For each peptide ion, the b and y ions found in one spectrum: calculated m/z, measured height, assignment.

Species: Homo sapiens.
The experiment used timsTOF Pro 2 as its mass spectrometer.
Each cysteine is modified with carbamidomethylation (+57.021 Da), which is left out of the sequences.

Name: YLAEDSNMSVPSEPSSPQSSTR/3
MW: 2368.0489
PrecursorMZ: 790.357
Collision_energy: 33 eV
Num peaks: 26
276.167 94 y2+
277.155 266 b2+
348.192 204 b3+
363.199 220 y3+
381.691 338 y7++
450.231 165 y4+
473.733 562 y9++
477.234 201 b4+
538.254 466 y10++
578.289 121 y5+
630.297 999 y12++
675.342 292 y6+
679.293 146 b6+
679.831 241 y13++
723.347 198 y14++
762.374 154 y7+
793.336 212 b7+
849.406 143 y8+
924.377 98 b8+
946.459 681 y9+
1011.409 95 b9+
1011.439 181 y19++
1046.958 206 y20++
1110.477 349 b10+
1162.533 247 y11+
1259.586 214 y12+

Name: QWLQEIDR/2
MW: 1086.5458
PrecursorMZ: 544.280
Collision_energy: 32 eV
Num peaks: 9
290.146 269 y2+
315.145 180 b2+
403.230 314 y3+
428.229 217 b3+
532.273 547 y4+
556.288 132 b4+
660.331 999 y5+
773.415 870 y6+
959.495 162 y7+

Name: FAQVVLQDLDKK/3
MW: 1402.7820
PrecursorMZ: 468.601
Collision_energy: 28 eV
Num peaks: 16
275.208 596 y2+
347.171 904 b3+
390.235 446 y3+
430.248 529 y7++
446.240 332 b4+
479.782 711 y8++
503.319 336 y4+
529.316 521 y9++
545.308 430 b5+
593.346 596 y10++
618.346 600 y5+
628.864 533 y11++
746.404 999 y6+
859.488 351 y7+
958.557 87 y8+
1057.625 359 y9+

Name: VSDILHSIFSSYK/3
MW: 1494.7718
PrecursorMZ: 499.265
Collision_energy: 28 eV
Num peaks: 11
541.287 874 y9++
597.830 320 y10++
631.309 311 y5+
655.343 497 y11++
665.362 213 b6+
698.859 999 y12++
744.393 320 y6+
752.394 372 b7+
831.425 301 y7+
968.484 484 y8+
1194.652 420 y10+

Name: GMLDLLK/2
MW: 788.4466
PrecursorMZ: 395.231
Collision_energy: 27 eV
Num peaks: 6
260.197 214 y2+
373.281 605 y3+
488.308 470 y4+
530.264 366 b5+
601.392 999 y5+
732.432 296 y6+